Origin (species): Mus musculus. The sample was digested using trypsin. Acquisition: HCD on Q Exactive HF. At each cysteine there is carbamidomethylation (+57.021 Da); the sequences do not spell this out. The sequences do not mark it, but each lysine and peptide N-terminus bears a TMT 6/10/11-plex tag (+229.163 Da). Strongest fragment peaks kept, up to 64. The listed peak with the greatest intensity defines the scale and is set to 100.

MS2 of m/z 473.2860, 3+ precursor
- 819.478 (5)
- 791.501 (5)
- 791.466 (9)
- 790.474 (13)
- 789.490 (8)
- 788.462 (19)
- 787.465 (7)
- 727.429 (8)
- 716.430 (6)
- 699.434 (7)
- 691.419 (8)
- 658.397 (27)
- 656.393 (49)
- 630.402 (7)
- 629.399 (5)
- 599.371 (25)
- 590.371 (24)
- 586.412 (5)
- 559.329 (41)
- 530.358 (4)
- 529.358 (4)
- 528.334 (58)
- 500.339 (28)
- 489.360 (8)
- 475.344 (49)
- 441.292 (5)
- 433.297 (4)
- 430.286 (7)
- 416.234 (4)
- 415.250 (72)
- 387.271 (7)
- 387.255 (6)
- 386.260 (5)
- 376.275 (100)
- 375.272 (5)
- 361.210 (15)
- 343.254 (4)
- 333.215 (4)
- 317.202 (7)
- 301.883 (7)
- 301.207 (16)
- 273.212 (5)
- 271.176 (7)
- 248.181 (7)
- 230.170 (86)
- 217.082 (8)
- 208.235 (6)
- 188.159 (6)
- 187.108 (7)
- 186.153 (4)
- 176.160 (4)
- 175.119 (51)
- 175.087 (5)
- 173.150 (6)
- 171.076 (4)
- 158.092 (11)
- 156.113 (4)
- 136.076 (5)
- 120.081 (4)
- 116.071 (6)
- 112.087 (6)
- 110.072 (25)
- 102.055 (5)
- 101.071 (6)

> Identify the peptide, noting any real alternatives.
ANIAGATDVK - 99%

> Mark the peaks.
y1 = 376.28 | y2 = 475.34 | y3 = 590.37 | y4 = 691.42 | y6 = 819.48 | y9²⁺ = 559.33 | b1 = 301.21 | b2 = 415.25 | b3 = 528.33 | b4 = 599.37 | b5 = 656.39 | b6 = 727.43 | a1 = 273.21 | a2 = 387.26 | a3 = 500.34 | a6 = 699.43 | internal TD = 217.08 | intact tag = 230.17

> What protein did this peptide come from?
Titin (Ttn, A2ASS6), residues 34849 to 34858.

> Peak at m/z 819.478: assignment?
The ion observed at m/z 819.478 is y6. It represents the last 6 residues (GATDVK), charge 1+.